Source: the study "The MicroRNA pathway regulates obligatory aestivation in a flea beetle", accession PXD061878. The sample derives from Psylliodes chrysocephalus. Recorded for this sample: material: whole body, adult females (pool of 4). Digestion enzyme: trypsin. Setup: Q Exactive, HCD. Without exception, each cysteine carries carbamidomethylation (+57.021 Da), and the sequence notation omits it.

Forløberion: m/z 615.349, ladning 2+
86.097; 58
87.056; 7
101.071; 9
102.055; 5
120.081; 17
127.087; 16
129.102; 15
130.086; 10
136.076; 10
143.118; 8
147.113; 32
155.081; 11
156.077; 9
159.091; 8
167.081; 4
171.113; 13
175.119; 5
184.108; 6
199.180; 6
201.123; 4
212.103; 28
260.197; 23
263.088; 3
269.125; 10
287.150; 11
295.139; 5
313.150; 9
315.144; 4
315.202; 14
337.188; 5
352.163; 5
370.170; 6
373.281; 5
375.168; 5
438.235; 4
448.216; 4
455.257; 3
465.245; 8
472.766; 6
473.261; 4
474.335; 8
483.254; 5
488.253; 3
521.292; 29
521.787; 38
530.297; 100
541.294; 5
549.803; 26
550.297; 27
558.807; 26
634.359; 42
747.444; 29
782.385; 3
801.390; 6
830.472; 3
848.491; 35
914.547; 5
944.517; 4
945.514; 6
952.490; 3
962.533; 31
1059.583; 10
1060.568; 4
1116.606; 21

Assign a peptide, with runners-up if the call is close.
IGPNTICTILK
Match confidence: near certain, 99%

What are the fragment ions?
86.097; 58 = Imm-L/I
87.056; 7 = Imm-N
101.071; 9 = none
102.055; 5 = none
120.081; 17 = none
127.087; 16 = GP-CO internal
129.102; 15 = y_1-H2O
130.086; 10 = y_1-NH3
136.076; 10 = none
143.118; 8 = a_2
147.113; 32 = y_1
155.081; 11 = GP internal
156.077; 9 = none
159.091; 8 = none
167.081; 4 = none
171.113; 13 = b_2
175.119; 5 = none
184.108; 6 = PN-CO internal
199.180; 6 = none
201.123; 4 = none
212.103; 28 = PN internal
260.197; 23 = y_2
263.088; 3 = none
269.125; 10 = GPN internal
287.150; 11 = none
295.139; 5 = PNT-H2O internal
313.150; 9 = PNT internal
315.144; 4 = none
315.202; 14 = none
337.188; 5 = none
352.163; 5 = none
370.170; 6 = GPNT internal
373.281; 5 = y_3
375.168; 5 = TIC internal
438.235; 4 = none
448.216; 4 = none
455.257; 3 = none
465.245; 8 = b_5-H2O
472.766; 6 = y_8-H2O^2
473.261; 4 = y_8-NH3^2
474.335; 8 = none
483.254; 5 = b_5
488.253; 3 = ICTI internal
521.292; 29 = y_9-H2O^2
521.787; 38 = y_9-NH3^2
530.297; 100 = y_9^2
541.294; 5 = none
549.803; 26 = y_10-H2O^2
550.297; 27 = y_10-NH3^2
558.807; 26 = y_10^2
634.359; 42 = y_5
747.444; 29 = y_6
782.385; 3 = none
801.390; 6 = none
830.472; 3 = y_7-H2O
848.491; 35 = y_7
914.547; 5 = none
944.517; 4 = y_8-H2O
945.514; 6 = y_8-NH3
952.490; 3 = b_9-H2O
962.533; 31 = y_8
1059.583; 10 = y_9
1060.568; 4 = none
1116.606; 21 = y_10

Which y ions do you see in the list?
y1, y2, y3, y5, y6, y7, y8, y9 and y10.